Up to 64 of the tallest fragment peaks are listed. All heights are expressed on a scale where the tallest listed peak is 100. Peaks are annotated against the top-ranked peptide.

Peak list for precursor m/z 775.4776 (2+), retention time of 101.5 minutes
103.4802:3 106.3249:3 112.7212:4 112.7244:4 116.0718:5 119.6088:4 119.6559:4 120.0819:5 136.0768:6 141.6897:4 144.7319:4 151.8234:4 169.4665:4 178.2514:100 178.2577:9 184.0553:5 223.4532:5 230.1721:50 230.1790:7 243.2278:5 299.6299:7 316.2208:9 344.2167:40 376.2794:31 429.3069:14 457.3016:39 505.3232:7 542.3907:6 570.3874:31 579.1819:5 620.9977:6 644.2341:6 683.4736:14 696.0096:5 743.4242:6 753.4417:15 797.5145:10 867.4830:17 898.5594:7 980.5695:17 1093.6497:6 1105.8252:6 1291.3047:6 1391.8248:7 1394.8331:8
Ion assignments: 376.2794 y1 | 505.3232 y2 | 753.4417 y4 | 867.4830 y5 | 980.5695 y6 | 1093.6497 y7 | 344.2167 b1 | 457.3016 b2 | 570.3874 b3 | 683.4736 b4 | 797.5145 b5 | 898.5594 b6 | 316.2208 a1 | 429.3069 a2 | 542.3907 a3 | 120.0819 F immonium | 230.1721 intact tag
Proposed sequence: [+229.1629]-NILLNTFEK[+229.1629], confident
Elemental formula: C66[13C]8H122N14[15N]2O19 | Precursor error: +8.1 ppm | Source protein: Replicative DNA helicase (Dhaf_4929, B8G0I7) | Residues: 161-169 | Neutral mass: 1548.941 Da

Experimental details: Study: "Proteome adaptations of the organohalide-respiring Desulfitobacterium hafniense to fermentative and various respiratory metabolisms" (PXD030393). Derived from Desulfitobacterium hafniense DCB-2. Conditions of this sample: strain: DCB-2; material: cells; extract: OFF-Gel peptide fraction; fraction: 06. The digesting enzyme was trypsin. The spectra come from Orbitrap Fusion Lumos, and fragmentation was by HCD.